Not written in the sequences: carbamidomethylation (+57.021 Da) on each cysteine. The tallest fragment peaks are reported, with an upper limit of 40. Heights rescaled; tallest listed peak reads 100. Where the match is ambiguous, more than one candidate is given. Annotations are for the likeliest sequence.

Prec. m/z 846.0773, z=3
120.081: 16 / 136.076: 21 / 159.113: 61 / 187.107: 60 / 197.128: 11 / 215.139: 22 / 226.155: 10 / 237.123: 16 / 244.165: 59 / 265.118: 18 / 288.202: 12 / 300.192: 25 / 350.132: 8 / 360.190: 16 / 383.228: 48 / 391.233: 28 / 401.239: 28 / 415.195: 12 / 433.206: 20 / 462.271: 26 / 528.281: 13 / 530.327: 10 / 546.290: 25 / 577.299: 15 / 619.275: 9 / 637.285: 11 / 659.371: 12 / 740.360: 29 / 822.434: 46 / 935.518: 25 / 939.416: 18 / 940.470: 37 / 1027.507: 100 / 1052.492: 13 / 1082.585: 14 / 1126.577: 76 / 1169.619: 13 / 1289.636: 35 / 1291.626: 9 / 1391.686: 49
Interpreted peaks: 288.20 y_2; 530.33 y_4; 659.37 y_5; 822.43 y_6; 935.52 y_7; 1082.59 y_8; 1169.62 y_9; 187.11 b_2; 939.42 b_9; 1052.49 b_10; 159.11 a_2; 120.08 imm(F); 136.08 imm(Y)
Possible identities: {"SVDDSHLNAIEDASFLYELEIR": 0.90}
Calculated mass: 2535.2129 Da; Precursor error: -1.1 ppm; Cleavages seen: 10 of 21; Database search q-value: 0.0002; Neutral mass: 2535.210 Da; Order not shown by the fragments: S1-V2, D3-A9, E11-A13, L19-E20, I21-R22

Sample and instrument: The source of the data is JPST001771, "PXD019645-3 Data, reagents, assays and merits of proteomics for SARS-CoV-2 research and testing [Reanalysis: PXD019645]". Protein digestion was performed with trypsin. Acquisition instrument: Orbitrap Fusion Lumos.